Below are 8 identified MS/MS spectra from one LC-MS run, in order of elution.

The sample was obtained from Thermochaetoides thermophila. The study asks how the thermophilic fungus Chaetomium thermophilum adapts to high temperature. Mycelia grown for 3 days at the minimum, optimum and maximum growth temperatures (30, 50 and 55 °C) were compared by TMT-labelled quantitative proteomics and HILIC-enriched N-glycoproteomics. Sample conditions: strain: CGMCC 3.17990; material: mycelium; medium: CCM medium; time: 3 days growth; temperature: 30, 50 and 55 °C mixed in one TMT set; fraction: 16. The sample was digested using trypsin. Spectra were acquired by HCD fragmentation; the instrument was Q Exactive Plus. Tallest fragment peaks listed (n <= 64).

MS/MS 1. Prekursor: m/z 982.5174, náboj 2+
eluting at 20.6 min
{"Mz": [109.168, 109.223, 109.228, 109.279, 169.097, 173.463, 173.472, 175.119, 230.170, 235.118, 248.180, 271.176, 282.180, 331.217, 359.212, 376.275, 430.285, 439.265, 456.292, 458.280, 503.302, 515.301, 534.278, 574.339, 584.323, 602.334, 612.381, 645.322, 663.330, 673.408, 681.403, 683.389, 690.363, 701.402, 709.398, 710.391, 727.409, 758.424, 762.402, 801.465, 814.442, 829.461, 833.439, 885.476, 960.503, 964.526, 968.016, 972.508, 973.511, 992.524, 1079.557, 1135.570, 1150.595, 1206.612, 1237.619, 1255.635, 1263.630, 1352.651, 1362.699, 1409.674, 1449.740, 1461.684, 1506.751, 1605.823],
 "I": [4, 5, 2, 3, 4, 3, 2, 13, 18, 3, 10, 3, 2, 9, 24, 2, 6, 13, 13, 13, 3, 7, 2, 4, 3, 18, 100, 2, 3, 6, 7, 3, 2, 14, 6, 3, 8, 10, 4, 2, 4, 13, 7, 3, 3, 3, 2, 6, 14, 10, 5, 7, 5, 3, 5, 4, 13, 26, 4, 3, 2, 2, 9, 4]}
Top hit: [TMT6plex]-EVGSVGAYSASN[Deamidated]GVPAIR
Reliability: 99%
Theoretical neutral mass: 1963.0214 Da
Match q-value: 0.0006
Organism: Chaetomium thermophilum
Observed mass: 1963.020 Da
Fragment assignments: 175.12 (y(1)+), 456.29 (y(4)+), 612.38 (y(6)+), 727.41 (y(7)+), 814.44 (y(8)+), 885.48 (y(9)+), 972.51 (y(10)+), 1135.57 (y(11)+), 1206.61 (y(12)+), 1263.63 (y(13)+), 1362.70 (y(14)+), 1449.74 (y(15)+), 1506.75 (y(16)+), 359.21 (b(1)+), 458.28 (b(2)+), 515.30 (b(3)+), 602.33 (b(4)+), 701.40 (b(5)+), 758.42 (b(6)+), 829.46 (b(7)+), 992.52 (b(8)+), 1079.56 (b(9)+), 1150.60 (b(10)+), 1237.62 (b(11)+), 1352.65 (b(12)+), 1409.67 (b(13)+), 271.18 (y(2)-NH3+), 439.27 (y(4)-NH3+), 584.32 (b(4)-H2O+), 683.39 (b(5)-H2O+), 331.22 (a(1)+), 430.29 (a(2)+), 574.34 (a(4)+), 673.41 (a(5)+), 801.47 (a(7)+), 964.53 (a(8)+), 973.51 (parent-H2O++), 169.10 (int PA), 282.18 (int PAI), 230.17 (tag ion)

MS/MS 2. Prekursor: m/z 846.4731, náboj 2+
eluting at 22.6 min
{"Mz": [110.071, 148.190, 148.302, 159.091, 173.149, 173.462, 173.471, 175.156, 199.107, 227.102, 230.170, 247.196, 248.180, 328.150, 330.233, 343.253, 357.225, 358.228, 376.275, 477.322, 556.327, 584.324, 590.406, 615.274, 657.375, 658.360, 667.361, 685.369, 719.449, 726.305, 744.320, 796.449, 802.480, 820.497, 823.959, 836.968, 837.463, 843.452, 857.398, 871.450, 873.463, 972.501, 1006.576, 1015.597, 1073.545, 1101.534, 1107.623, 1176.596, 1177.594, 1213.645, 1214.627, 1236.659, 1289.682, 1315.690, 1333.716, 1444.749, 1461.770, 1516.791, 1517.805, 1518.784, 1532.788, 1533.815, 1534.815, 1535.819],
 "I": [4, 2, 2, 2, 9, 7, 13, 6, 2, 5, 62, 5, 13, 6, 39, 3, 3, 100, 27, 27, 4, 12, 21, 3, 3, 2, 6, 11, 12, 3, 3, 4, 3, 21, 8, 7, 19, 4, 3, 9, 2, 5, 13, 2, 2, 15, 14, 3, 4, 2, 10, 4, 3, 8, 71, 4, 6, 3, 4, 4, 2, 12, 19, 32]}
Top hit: [TMT6plex]-QPETWTEITK[TMT6plex] as its M+1 isotope
Reliability: 99%
Theoretical neutral mass: 1689.9343 Da
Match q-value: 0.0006
Organism: Chaetomium thermophilum
Observed mass: 1690.932 Da (M+1 peak)
Fragment assignments: 376.28 (y(1)+), 477.32 (y(2)+), 590.41 (y(3)+), 719.45 (y(4)+), 820.50 (y(5)+), 1006.58 (y(6)+), 1107.62 (y(7)+), 1236.66 (y(8)+), 1333.72 (y(9)+), 667.36 (y(9)++), 358.23 (b(1)+), 584.32 (b(3)+), 685.37 (b(4)+), 871.45 (b(5)+), 972.50 (b(6)+), 1101.53 (b(7)+), 1214.63 (b(8)+), 802.48 (y(5)-H2O+), 658.36 (y(9)-H2O++), 330.23 (a(1)+), 556.33 (a(3)+), 657.38 (a(4)+), 843.45 (a(5)+), 1073.55 (a(7)+), 836.97 (parent-H2O++), 837.46 (parent-NH3++), 199.11 (int PE-CO), 227.10 (int PE), 328.15 (int PET), 615.27 (int PETWT), 744.32 (int PETWTE), 159.09 (immonium W), 230.17 (tag ion)

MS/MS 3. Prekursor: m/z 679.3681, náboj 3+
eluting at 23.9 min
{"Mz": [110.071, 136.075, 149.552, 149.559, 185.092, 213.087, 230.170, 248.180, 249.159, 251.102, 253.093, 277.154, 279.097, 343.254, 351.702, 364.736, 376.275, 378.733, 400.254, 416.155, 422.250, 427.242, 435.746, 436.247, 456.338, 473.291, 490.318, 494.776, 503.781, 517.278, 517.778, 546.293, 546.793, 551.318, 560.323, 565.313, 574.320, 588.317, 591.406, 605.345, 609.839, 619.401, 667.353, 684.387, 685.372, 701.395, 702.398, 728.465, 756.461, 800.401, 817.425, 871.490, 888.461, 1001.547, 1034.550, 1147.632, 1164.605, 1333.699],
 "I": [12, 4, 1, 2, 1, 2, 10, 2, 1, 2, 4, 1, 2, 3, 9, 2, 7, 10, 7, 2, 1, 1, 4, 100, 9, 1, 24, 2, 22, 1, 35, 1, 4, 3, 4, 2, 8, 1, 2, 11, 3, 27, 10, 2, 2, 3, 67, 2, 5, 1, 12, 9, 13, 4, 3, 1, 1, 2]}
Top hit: [TMT6plex]-LLYHDYLADPDNK[TMT6plex] as its M+1 isotope
Reliability: 99%
Theoretical neutral mass: 2034.0828 Da
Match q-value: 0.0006
Organism: Chaetomium thermophilum
Observed mass: 2035.082 Da (M+1 peak)
Fragment assignments: 376.28 (y(1)+), 490.32 (y(2)+), 605.35 (y(3)+), 702.40 (y(4)+), 351.70 (y(4)++), 817.43 (y(5)+), 888.46 (y(6)+), 1001.55 (y(7)+), 1164.61 (y(8)+), 343.25 (b(1)+), 456.34 (b(2)+), 619.40 (b(3)+), 756.46 (b(4)+), 378.73 (b(4)++), 871.49 (b(5)+), 436.25 (b(5)++), 1034.55 (b(6)+), 517.78 (b(6)++), 1147.63 (b(7)+), 574.32 (b(7)++), 609.84 (b(8)++), 1333.70 (b(9)+), 667.35 (b(9)++), 473.29 (y(2)-NH3+), 588.32 (y(3)-NH3+), 684.39 (y(4)-H2O+), 685.37 (y(4)-NH3+), 800.40 (y(5)-NH3+), 427.24 (b(5)-H2O++), 565.31 (b(7)-H2O++), 591.41 (a(3)+), 728.47 (a(4)+), 185.09 (int DP-CO), 213.09 (int DP), 249.16 (int LY-CO), 251.10 (int DY-CO), 253.09 (int HD), 277.15 (int LY), 279.10 (int DY), 416.16 (int YHD), 110.07 (immonium H), 136.08 (immonium Y), 230.17 (tag ion)

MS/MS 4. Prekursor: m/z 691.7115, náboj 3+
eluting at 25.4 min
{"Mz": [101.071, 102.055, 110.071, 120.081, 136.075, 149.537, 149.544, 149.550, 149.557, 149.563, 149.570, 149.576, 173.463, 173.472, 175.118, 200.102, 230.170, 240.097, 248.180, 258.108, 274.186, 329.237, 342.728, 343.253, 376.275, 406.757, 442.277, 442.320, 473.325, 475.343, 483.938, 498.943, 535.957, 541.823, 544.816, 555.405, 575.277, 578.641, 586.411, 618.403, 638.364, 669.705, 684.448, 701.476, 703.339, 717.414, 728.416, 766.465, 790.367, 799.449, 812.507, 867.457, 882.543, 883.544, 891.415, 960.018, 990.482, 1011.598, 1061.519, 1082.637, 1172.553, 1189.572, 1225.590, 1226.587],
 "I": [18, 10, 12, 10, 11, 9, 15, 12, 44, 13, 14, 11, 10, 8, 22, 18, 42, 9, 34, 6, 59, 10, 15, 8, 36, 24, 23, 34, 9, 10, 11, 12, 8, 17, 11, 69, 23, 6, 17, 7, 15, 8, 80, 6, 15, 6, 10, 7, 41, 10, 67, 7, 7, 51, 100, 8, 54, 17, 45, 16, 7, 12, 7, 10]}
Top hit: [TMT6plex]-VLLEQAQAVTSQGEDVR as its M+1 isotope
Reliability: 99%
Theoretical neutral mass: 2071.1112 Da
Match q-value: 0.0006
Organism: Chaetomium thermophilum
Observed mass: 2072.113 Da (M+1 peak)
Fragment assignments: 175.12 (y(1)+), 274.19 (y(2)+), 575.28 (y(5)+), 703.34 (y(6)+), 790.37 (y(7)+), 891.42 (y(8)+), 990.48 (y(9)+), 1061.52 (y(10)+), 1189.57 (y(11)+), 329.24 (b(1)+), 442.32 (b(2)+), 555.41 (b(3)+), 684.45 (b(4)+), 812.51 (b(5)+), 883.54 (b(6)+), 1011.60 (b(7)+), 1082.64 (b(8)+), 1172.55 (y(11)-NH3+), 200.10 (int QA), 240.10 (int EQ-H2O), 258.11 (int EQ), 101.07 (immonium Q), 102.06 (immonium E), 230.17 (tag ion)

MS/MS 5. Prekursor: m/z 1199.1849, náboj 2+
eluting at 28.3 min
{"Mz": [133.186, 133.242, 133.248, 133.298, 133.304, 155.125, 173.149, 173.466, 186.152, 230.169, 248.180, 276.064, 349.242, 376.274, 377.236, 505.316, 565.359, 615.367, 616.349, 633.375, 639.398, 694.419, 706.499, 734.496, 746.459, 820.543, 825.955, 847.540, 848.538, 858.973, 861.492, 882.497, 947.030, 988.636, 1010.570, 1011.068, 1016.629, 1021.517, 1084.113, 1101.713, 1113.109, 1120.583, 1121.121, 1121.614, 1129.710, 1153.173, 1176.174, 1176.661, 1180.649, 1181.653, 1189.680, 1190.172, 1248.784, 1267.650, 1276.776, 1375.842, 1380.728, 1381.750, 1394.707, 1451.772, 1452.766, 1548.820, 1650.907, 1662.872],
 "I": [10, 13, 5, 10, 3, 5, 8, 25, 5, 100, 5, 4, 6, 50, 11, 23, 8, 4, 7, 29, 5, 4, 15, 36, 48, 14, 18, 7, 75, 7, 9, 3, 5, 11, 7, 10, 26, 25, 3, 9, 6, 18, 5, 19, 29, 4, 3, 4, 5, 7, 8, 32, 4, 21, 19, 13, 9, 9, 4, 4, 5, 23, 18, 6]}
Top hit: [TMT6plex]-FK[TMT6plex]NPALFVC[Carbamidomethyl]DIQEK[TMT6plex] as its M+1 isotope
Reliability: 99%
Theoretical neutral mass: 2395.3542 Da
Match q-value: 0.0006
Organism: Chaetomium thermophilum
Observed mass: 2396.355 Da (M+1 peak)
Fragment assignments: 376.27 (y(1)+), 505.32 (y(2)+), 633.38 (y(3)+), 746.46 (y(4)+), 861.49 (y(5)+), 1021.52 (y(6)+), 1120.58 (y(7)+), 1267.65 (y(8)+), 1380.73 (y(9)+), 1451.77 (y(10)+), 1548.82 (y(11)+), 1662.87 (y(12)+), 1010.57 (y(13)++), 377.24 (b(1)+), 734.50 (b(2)+), 848.54 (b(3)+), 1016.63 (b(5)+), 1129.71 (b(6)+), 1276.78 (b(7)+), 1375.84 (b(8)+), 1650.91 (b(10)+), 825.96 (b(10)++), 882.50 (b(11)++), 615.37 (y(3)-H2O+), 616.35 (y(3)-NH3+), 349.24 (a(1)+), 706.50 (a(2)+), 820.54 (a(3)+), 988.64 (a(5)+), 1101.71 (a(6)+), 1248.78 (a(7)+), 1189.68 (parent-H2O++), 1190.17 (parent-NH3++), 276.06 (int C[Carbamidomethyl]D), 230.17 (tag ion), 1011.07 (y(13)++ 13C), 1452.77 (y(10)+ 13C)

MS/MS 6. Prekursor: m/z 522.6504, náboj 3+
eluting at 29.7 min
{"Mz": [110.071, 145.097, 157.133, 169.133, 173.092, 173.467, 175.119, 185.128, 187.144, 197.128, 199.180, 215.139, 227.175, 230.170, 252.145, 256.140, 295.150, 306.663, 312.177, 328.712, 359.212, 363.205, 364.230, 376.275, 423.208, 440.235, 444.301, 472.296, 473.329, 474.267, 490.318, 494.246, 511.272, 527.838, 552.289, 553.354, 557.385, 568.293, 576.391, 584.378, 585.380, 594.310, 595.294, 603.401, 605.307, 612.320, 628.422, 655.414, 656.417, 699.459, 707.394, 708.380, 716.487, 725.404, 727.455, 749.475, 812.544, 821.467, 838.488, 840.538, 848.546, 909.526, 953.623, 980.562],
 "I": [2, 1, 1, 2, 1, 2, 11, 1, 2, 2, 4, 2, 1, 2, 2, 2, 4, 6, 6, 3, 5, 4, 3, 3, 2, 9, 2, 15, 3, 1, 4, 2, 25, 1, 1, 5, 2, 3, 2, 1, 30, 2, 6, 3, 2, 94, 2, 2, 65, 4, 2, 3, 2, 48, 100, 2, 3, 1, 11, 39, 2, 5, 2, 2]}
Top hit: [TMT6plex]-ELLAALITAQHR as its M+1 isotope
Reliability: 99%
Theoretical neutral mass: 1563.9300 Da
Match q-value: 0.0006
Organism: Chaetomium thermophilum
Observed mass: 1564.929 Da (M+1 peak)
Fragment assignments: 175.12 (y(1)+), 312.18 (y(2)+), 440.24 (y(3)+), 511.27 (y(4)+), 256.14 (y(4)++), 612.32 (y(5)+), 306.66 (y(5)++), 725.40 (y(6)+), 363.21 (y(6)++), 838.49 (y(7)+), 909.53 (y(8)+), 980.56 (y(9)+), 359.21 (b(1)+), 472.30 (b(2)+), 585.38 (b(3)+), 656.42 (b(4)+), 727.46 (b(5)+), 840.54 (b(6)+), 953.62 (b(7)+), 295.15 (y(2)-NH3+), 423.21 (y(3)-NH3+), 494.25 (y(4)-NH3+), 594.31 (y(5)-H2O+), 595.29 (y(5)-NH3+), 707.39 (y(6)-H2O+), 708.38 (y(6)-NH3+), 821.47 (y(7)-NH3+), 444.30 (a(2)+), 557.39 (a(3)+), 628.42 (a(4)+), 699.46 (a(5)+), 812.54 (a(6)+), 145.10 (int TA-CO), 157.13 (int LA-CO), 173.09 (int TA), 185.13 (int LA), 187.14 (int IT-CO), 197.13 (int IT-H2O), 199.18 (int LL-CO), 215.14 (int IT), 227.18 (int LL), 110.07 (immonium H), 230.17 (tag ion)

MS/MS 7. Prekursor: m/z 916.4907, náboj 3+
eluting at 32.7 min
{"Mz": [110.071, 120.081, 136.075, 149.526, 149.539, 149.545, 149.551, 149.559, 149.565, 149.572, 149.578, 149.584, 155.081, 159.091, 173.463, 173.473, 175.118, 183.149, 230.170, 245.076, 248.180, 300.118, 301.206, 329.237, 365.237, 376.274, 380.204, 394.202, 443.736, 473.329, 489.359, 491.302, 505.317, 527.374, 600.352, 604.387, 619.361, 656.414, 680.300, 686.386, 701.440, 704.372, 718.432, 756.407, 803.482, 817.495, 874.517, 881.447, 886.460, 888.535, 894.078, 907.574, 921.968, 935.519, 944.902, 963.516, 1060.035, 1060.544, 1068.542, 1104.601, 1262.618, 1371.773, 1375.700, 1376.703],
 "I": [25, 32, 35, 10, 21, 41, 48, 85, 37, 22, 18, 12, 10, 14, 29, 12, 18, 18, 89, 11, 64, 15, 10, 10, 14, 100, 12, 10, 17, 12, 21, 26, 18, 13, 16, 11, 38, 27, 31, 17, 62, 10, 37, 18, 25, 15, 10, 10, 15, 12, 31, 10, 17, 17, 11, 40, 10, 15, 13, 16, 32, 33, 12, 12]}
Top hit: [TMT6plex]-VVVEFC[Carbamidomethyl]PSDIPGLTEEQQLK[TMT6plex] as its M+1 isotope
Reliability: 99%
Theoretical neutral mass: 2745.4665 Da
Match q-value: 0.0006
Organism: Chaetomium thermophilum
Observed mass: 2746.450 Da (M+1 peak)
Fragment assignments: 376.27 (y(1)+), 489.36 (y(2)+), 874.52 (y(5)+), 1104.60 (y(7)+), 1371.77 (y(10)+), 686.39 (y(10)++), 329.24 (b(1)+), 527.37 (b(3)+), 656.41 (b(4)+), 803.48 (b(5)+), 963.52 (b(6)+), 1262.62 (b(9)+), 1375.70 (b(10)+), 600.35 (y(8)-H2O++), 935.52 (a(6)+), 300.12 (int PSD), 120.08 (immonium F), 230.17 (tag ion), 1376.70 (b(10)+ 13C)

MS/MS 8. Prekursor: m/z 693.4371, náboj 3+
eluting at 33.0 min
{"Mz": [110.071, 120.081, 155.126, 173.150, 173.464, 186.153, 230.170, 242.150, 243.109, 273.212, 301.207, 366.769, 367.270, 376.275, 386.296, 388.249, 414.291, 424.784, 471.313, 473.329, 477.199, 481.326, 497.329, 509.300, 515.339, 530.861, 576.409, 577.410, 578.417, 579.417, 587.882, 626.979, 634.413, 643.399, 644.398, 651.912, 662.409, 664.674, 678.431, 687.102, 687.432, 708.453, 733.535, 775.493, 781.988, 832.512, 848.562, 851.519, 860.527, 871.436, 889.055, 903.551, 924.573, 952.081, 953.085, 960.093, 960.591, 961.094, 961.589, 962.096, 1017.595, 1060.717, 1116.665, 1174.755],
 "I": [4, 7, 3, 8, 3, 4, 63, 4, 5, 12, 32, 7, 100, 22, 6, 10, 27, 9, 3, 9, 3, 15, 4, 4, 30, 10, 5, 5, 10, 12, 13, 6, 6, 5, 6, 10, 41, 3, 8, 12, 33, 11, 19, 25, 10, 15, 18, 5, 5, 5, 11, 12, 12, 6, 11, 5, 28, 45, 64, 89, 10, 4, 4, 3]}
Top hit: [TMT6plex]-ALTFLQNVIDK[TMT6plex]K[TMT6plex] as its M+1 isotope
Reliability: 99%
Theoretical neutral mass: 2076.2915 Da
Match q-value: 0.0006
Organism: Chaetomium thermophilum
Observed mass: 2077.289 Da (M+1 peak)
Fragment assignments: 376.28 (y(1)+), 733.54 (y(2)+), 367.27 (y(2)++), 848.56 (y(3)+), 424.78 (y(3)++), 481.33 (y(4)++), 1060.72 (y(5)+), 530.86 (y(5)++), 1174.76 (y(6)+), 587.88 (y(6)++), 651.91 (y(7)++), 708.45 (y(8)++), 781.99 (y(9)++), 832.51 (y(10)++), 889.06 (y(11)++), 301.21 (b(1)+), 414.29 (b(2)+), 515.34 (b(3)+), 662.41 (b(4)+), 775.49 (b(5)+), 903.55 (b(6)+), 1017.60 (b(7)+), 1116.67 (b(8)+), 851.52 (b(11)++), 643.40 (y(7)-NH3++), 497.33 (b(3)-H2O+), 644.40 (b(4)-H2O+), 273.21 (a(1)+), 386.30 (a(2)+), 634.41 (a(4)+), 687.10 (parent-H2O+++), 687.43 (parent-NH3+++), 242.15 (int LQ), 243.11 (int QN), 120.08 (immonium F), 230.17 (tag ion)